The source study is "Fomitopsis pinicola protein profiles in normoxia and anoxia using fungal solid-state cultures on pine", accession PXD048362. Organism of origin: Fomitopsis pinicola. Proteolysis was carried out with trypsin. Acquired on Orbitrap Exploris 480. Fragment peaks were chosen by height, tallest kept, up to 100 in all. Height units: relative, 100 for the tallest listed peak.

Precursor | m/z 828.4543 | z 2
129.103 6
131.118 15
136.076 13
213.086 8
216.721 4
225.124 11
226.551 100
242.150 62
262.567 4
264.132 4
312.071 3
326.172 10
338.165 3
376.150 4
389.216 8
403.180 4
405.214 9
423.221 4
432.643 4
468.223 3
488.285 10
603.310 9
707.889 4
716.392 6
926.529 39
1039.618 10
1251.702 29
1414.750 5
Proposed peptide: LQYPDLPLIDVGGQK, very high, 99%
Mods: none
Formula: C76H122N18O23
Intensity explained: 63%
From protein: Piwi domain-containing protein (FOMPIDRAFT_1026619, S8DHV9)
Position in protein: 422-436
Observed mass: 1654.894 Da
Residues the ladder does not order: L1-Q2, P4-D5, P7-L8, G12-K15
Peaks accounted for:
ion	m/z
y1-H2O	129.103
Y immonium	136.076
internal-PD	213.086
b2-NH3	225.124
b2	242.150
internal-PDL	326.172
internal-YPD	376.150
y4	389.216
b3	405.214
internal-PDLP	423.221
y5	488.285
y6	603.310
y13++	707.889
y7	716.392
y9	926.529
y10	1039.618
y12	1251.702
y13	1414.750